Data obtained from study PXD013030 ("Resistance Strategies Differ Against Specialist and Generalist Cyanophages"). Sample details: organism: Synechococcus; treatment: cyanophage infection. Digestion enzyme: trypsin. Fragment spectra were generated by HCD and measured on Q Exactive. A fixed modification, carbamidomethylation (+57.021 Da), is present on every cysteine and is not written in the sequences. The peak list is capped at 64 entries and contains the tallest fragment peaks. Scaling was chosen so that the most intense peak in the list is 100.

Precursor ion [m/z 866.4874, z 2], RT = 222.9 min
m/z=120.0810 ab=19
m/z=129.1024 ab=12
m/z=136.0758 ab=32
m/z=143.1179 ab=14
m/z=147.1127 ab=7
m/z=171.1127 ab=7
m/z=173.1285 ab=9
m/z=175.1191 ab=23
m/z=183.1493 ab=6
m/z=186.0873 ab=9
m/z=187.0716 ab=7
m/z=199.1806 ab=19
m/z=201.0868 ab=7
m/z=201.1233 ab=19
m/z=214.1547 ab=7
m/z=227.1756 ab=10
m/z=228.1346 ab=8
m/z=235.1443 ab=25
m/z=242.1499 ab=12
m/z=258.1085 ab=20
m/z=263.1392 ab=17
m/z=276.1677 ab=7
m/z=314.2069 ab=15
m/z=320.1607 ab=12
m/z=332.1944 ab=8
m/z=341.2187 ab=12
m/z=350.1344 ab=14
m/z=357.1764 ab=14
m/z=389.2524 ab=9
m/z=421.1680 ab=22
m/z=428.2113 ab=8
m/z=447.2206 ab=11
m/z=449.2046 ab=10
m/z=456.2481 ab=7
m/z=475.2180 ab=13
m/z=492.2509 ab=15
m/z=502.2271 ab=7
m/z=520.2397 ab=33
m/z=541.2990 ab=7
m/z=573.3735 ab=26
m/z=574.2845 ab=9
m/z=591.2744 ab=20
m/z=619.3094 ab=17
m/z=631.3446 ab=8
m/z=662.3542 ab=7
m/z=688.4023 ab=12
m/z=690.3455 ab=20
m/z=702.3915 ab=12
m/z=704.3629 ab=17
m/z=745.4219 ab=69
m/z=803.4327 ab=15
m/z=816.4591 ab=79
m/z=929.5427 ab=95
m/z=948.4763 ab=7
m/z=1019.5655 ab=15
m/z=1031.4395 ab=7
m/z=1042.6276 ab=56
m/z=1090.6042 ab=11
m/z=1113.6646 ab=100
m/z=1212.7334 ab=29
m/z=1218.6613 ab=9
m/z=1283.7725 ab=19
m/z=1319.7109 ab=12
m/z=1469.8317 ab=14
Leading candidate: VYGEAVAILAGDALLTR
Confidence: 99%
Lower-ranked matches: nothing close
Modifications: none | Chemical formula: C78H130N20O24 | Share of listed intensity explained: 71% | Bonds covered: 14 of 16 | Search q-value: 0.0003
Peak assignments: 136.0758: immonium Y | 143.1179: internal AV-28 | 171.1127: internal AV | 175.1191: y1 | 187.0716: internal GE | 199.1806: internal IL-28 | 201.0868: internal EA | 227.1756: internal IL | 235.1443: a2 | 242.1499: internal AVA | 258.1085: internal GEA | 263.1392: b2 | 276.1677: y2 | 320.1607: b3 | 350.1344: internal YGE | 357.1764: internal GEAV | 389.2524: y3 | 449.2046: b4 | 502.2271: b5-18 | 520.2397: b5 | 573.3735: y5 | 619.3094: b6 | 662.3542: a7 | 688.4023: y6 | 690.3455: b7 | 745.4219: y7 | 803.4327: b8 | 816.4591: y8 | 929.5427: y9 | 1042.6276: y10 | 1113.6646: y11 | 1212.7334: y12 | 1283.7725: y13 | 1469.8317: y15